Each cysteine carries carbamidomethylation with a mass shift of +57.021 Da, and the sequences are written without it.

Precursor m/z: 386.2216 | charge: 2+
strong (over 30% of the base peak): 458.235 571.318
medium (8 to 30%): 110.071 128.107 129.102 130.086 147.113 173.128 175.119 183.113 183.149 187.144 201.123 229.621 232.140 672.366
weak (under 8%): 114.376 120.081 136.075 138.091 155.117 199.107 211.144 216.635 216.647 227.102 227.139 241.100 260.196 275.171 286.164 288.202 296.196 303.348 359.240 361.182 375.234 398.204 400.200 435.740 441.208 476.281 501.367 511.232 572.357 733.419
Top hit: VTLPEGR
Certainty: very strong
Share of listed intensity explained: 70%
Cleavages seen: 6 of 6
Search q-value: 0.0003
Protein: Lon protease (lon, B9L9C5)
Neutral mass: 770.429 Da
Residues the ladder does not order: none
Peak identities: y1 at 175.119; y2 at 232.140; y3 at 361.182; y4 at 458.235; y4++ at 229.621; y5 at 571.318; y5++ at 286.164; y6 at 672.366; b2 at 201.123; y4-NH3 at 441.208; b2-H2O at 183.113; b3-H2O at 296.196; a2 at 173.128; int LP-CO at 183.149; int PE-CO at 199.107; int LP at 211.144; int PE at 227.102

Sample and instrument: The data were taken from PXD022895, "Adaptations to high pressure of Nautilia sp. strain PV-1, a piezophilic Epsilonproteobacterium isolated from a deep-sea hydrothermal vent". The sample was sourced from Nautilia sp. PV-1. Sample details: strain: PV-1; material: cells; genome: NZ_CP026530. Proteins were proteolysed with trypsin. Data acquired on Q Exactive HF.